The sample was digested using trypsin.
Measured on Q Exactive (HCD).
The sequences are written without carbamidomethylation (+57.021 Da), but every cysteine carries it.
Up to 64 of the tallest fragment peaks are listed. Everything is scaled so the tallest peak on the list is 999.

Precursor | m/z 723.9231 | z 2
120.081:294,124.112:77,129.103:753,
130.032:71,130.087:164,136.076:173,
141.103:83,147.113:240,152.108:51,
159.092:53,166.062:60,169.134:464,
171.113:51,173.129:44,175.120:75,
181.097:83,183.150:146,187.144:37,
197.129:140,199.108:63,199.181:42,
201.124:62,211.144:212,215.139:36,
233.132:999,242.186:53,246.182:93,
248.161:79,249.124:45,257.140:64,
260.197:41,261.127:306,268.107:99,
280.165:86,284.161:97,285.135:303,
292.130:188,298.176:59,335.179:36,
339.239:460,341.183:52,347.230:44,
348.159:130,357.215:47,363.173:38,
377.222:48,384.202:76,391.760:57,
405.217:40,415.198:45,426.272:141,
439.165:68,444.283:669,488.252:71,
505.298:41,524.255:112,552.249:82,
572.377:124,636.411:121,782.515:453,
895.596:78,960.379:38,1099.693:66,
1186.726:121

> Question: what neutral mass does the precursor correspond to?
1445.832 Da, from (m/z − 1.00728) × 2.

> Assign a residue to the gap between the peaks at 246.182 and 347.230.
Subtraction gives 101.048, which matches the residue mass of threonine (T) (101.048).

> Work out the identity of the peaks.
a2	233.132
y1-H2O	129.103
y4	444.283
int. PLK	339.239
y7	782.515
b2	261.127
imm F	120.081
y1	147.113
int. IP	211.144
int. SGF	292.130
y1-NH3	130.087
int. IP-CO	183.150
y4-H2O	426.272
b2-CH4SO	197.129
b3	348.159
y5	572.377
y11	1186.726
int. PLKPTV	636.411
a5	524.255
b3-CH4SO	284.161
y2	246.182
int. PTV-H2O	280.165
int. PT-H2O	181.097
b5	552.249
y8	895.596
b5-CH4SO	488.252
y10	1099.693
int. PT	199.108
int. IS	201.124
int. PTV	298.176
y7++	391.760
int. LK	242.186
b4-CH4SO	341.183
int. PT-CO	171.113
int. IS-CO	173.129
y3	347.230
int. ISGF	405.217

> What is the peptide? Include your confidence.
1. M[Oxidation]ISGFIPLKPTVK [confident]

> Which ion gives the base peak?
Identity of m/z 233.132: a2 - the first 2 residues (MI), charge 1+, minus CO.

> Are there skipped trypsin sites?
Zero.

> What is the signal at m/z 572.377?
m/z 572.377 is due to y5, that is, the last 5 residues (KPTVK), charge 1+.